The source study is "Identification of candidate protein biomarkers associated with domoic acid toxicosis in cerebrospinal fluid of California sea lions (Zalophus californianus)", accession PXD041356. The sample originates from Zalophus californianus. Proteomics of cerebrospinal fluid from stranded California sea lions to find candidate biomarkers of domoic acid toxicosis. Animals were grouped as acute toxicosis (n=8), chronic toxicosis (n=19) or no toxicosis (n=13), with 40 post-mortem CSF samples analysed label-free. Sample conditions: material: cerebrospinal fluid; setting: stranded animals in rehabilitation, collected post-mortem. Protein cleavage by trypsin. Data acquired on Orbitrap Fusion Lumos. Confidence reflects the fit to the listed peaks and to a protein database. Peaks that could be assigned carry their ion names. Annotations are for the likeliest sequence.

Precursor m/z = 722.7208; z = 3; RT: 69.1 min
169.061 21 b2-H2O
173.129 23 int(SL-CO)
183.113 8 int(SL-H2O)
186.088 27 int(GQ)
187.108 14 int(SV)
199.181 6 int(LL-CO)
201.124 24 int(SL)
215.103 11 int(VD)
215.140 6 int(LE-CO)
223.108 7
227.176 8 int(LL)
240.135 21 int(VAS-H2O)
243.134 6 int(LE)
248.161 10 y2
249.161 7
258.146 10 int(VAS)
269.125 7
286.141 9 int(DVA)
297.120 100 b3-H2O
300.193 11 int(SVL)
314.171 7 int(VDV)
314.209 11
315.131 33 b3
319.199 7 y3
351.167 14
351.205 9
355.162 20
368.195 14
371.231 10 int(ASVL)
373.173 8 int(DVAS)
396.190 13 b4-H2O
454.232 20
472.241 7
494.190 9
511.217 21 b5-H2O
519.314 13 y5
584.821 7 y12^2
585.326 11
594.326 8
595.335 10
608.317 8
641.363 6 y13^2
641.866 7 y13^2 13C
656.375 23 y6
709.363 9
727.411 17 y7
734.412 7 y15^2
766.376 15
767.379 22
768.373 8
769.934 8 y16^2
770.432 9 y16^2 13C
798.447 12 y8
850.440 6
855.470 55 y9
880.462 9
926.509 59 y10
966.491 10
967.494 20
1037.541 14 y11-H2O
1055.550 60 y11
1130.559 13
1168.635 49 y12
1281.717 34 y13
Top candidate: EGQVDVASVLLEAGAAHSLATK
Probability: 99%
Other possibilities: n/a
Modified residues: none; Calculated mass: 2165.1328 Da; Mass error: +3.6 ppm; Protein: Ankyrin-2 isoform X1 (ANK2, A0A6P9FIP4); Protein's organism: Zalophus californianus; Order not fixed by the main ion series: E1-Q3, V4-V6, S8-V9, S18-L19, T21-K22